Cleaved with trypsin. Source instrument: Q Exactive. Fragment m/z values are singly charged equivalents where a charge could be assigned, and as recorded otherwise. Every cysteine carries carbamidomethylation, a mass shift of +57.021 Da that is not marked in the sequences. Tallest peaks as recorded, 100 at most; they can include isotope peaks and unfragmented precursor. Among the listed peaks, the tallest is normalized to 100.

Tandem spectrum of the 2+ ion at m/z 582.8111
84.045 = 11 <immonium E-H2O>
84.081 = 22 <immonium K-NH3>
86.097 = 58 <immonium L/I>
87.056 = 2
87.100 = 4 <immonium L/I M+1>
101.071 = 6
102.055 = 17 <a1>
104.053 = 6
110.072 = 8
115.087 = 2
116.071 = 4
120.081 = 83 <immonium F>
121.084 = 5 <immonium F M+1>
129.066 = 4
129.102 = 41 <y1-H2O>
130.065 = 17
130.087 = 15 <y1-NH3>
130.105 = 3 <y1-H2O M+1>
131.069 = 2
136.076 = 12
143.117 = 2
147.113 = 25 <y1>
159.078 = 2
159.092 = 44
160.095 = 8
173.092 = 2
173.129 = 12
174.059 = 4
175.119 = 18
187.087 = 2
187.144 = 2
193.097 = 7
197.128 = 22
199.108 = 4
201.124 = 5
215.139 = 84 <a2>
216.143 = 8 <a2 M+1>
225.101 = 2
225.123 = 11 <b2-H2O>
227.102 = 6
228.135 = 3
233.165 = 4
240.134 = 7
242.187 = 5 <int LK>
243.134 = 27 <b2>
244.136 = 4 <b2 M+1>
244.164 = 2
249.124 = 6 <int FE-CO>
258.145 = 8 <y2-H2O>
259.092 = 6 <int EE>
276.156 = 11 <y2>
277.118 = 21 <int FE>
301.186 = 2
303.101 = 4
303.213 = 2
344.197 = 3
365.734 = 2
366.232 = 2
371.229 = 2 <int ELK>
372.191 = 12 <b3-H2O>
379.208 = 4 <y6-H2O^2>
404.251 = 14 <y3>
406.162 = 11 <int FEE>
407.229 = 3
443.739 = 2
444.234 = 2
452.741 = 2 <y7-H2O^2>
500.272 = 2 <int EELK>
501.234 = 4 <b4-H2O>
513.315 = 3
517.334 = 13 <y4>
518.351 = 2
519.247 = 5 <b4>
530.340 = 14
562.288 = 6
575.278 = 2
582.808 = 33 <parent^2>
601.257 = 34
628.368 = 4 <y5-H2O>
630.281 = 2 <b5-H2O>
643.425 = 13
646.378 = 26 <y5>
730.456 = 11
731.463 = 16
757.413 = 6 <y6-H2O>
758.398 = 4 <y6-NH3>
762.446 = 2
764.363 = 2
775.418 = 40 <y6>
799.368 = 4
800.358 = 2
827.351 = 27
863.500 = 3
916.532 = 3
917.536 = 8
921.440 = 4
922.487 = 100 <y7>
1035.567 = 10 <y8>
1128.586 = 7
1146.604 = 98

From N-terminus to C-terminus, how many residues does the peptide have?
9 residues long.

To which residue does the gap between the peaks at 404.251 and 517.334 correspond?
The match is leucine or isoleucine (L/I): gap 113.083, residue mass 113.084.

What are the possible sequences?
ELFEELKEK (prob. 0.99)

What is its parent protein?
Three-domain arginine kinase (I0FXI8), residues 54 to 62; it is shared, with other genes numbering 1.

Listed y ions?
y1, y2, y3, y4, y5, y6, y7 and y8.